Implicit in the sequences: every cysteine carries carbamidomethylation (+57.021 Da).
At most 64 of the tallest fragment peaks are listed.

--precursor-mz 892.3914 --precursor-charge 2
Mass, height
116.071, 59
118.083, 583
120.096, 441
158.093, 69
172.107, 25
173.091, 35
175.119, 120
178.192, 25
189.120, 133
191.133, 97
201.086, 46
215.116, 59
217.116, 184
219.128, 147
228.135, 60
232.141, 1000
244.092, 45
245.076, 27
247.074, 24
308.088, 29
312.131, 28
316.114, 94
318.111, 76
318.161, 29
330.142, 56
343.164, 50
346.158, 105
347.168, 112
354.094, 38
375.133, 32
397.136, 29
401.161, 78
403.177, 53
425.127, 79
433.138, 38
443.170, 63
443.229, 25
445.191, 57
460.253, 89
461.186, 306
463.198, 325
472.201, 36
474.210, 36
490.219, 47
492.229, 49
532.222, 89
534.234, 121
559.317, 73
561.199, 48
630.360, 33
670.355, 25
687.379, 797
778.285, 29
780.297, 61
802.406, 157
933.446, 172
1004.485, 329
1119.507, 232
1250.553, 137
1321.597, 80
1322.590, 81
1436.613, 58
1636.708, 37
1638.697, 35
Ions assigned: y2+ (232.141), y7+ (687.379), a1+ (120.096), y10+ (1004.485), b4+ (463.198), y11+ (1119.507), y9+ (933.446), y8+ (802.406), b2+ (219.128), y12+ (1250.553), b5+ (534.234), y1+ (175.119), y3+ (347.168), a2+ (191.133), internal AED (316.114), y4+ (460.253), y13+ M+1 (1322.590), y13+ (1321.597), internal DAM (318.111), y5+ (559.317), y1-NH3+ (158.093), b7+ (780.297), internal GAV (228.135), y2-NH3+ (215.116), y14+ (1436.613), b4-H2O+ (445.191), y3-NH3+ (330.142), internal DGAV (343.164), internal AE (201.086), internal DGA (244.092), internal DAMD (433.138), y16+ (1636.708), internal AE-CO (173.091), y6+ (630.360), internal AMDG (375.133), internal ED (245.076), y4-NH3+ (443.229), y7-NH3+ (670.355), internal MD (247.074)
Top hit: [Dimethyl:2H(4)]-DAEDAMDAMDGAVLDGR
Estimated confidence: fairly high
Formula: C70H110[2H]4N20O30S2 | Error: -1.1 ppm | Cleavages seen: 16 of 16 | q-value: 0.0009 | Protein: Serine/arginine-rich splicing factor 2 (Srsf2, Q62093) | Residues: 67-83 | Organism: Mus musculus | Measured neutral mass: 1782.768 Da | Order not shown by the fragments: none

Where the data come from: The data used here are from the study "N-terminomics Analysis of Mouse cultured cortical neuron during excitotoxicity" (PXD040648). Sample: Mus musculus. Conditions of this sample: strain: C57BL/6; material: primary cortical neurons (embryonic, 7 days in vitro); medium: neurobasal medium with B27; extract: N-terminal peptide enrichment (TAILS); fraction: fraction 1. Proteins were digested with trypsin. The fragmentation method was HCD, and the measurements were made on LTQ Orbitrap.